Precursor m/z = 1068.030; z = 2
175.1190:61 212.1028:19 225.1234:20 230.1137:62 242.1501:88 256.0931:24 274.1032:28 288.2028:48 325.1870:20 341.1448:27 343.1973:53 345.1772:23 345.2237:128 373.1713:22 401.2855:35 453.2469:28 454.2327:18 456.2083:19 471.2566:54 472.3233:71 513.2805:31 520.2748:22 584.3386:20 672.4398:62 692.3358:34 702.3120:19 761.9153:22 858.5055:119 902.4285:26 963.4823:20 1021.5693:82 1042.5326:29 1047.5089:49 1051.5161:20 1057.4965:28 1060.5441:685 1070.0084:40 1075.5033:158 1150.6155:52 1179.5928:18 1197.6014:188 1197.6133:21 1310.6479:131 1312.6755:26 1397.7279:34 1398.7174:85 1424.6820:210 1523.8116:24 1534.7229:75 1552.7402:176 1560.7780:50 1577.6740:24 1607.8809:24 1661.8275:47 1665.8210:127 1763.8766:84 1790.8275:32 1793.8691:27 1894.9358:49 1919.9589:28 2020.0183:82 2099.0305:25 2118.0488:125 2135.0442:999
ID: DTGVTTYSLHPGTIMTDLGR (0.99)
PTMs: none
Intensity explained: 54%
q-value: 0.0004
Protein match: Uncharacterized protein (NEMVEDRAFT_v1g190533, A7SJM9)
Residues: 219-238
Organism: Nematostella vectensis
Peak assignments: 175.1190 y1 | 256.0931 b3-H2O | 274.1032 b3 | 345.1772 a4 | 345.2237 y3 | 373.1713 b4 | 456.2083 b5-H2O | 692.3358 y6 | 963.4823 y9 | 1042.5326 y10-H2O | 1047.5089 a10 | 1057.4965 b10-H2O | 1060.5441 y10 | 1075.5033 b10 | 1179.5928 y11-H2O | 1197.6014 y11 | 1397.7279 y13 | 1560.7780 y14 | 1661.8275 y15 | 1790.8275 b17 | 2020.0183 y19 | 2135.0442 parent

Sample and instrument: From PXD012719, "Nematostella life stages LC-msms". The sample comes from Nematostella vectensis. The study compares proteomes, especially toxin abundances, across life stages of the sea anemone Nematostella vectensis. Unfertilized eggs (4 replicates) were re-run separately from other stages to avoid carry-over of abundant adult toxins, and one adult female sample was re-run for comparability with the earlier dataset. The proteins had been digested by trypsin. The mass spectrometer was Q Exactive. Peaks come from MaxQuant's processed lists, in which most multiply charged fragments are given as 1+.